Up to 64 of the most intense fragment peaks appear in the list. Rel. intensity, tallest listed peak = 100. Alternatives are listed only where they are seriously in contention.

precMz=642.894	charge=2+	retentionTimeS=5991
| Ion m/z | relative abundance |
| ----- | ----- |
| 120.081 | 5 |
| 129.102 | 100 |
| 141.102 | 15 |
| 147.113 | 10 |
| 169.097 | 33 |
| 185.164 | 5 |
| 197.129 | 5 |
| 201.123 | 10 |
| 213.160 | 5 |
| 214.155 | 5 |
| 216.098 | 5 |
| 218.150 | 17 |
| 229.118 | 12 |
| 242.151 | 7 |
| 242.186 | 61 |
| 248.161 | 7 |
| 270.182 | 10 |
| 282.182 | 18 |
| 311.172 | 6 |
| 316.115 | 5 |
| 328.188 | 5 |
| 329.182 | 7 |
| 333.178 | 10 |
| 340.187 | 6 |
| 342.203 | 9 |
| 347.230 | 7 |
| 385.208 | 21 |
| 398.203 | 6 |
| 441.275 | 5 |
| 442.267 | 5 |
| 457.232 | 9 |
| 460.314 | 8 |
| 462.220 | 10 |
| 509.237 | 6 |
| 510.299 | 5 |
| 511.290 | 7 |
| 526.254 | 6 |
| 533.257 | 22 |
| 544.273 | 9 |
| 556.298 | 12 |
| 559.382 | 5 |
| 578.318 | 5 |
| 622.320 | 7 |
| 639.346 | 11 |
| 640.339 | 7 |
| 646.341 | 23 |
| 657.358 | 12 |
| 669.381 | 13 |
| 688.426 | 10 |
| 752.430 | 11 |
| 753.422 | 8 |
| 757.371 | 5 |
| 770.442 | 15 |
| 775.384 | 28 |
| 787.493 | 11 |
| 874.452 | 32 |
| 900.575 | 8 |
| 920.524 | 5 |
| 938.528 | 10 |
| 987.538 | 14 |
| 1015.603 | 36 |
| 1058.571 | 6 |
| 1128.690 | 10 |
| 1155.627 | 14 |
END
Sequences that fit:
1. (+57.02)-VLDLVEVLVTK	moderate
Precursor neutral mass: 1283.773 Da
Fragment ions:
147.11 y1
248.16 y2
347.23 y3
460.31 y4
559.38 y5
688.43 y6
787.49 y7
900.58 y8
1015.60 y9
1128.69 y10
270.18 b2
385.21 b3
129.10 a1
242.19 a2
328.19 int(DLV)
342.20 int(LDL)
441.28 int(LDLV)
457.23 int(DLVE)

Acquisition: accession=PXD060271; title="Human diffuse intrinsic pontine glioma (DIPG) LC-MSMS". The specimen is from Homo sapiens. Sample conditions: material: cells; extract: anti-Flag immunoprecipitation. Protease: trypsin. Spectra from Q Exactive HF, fragmentation method HCD.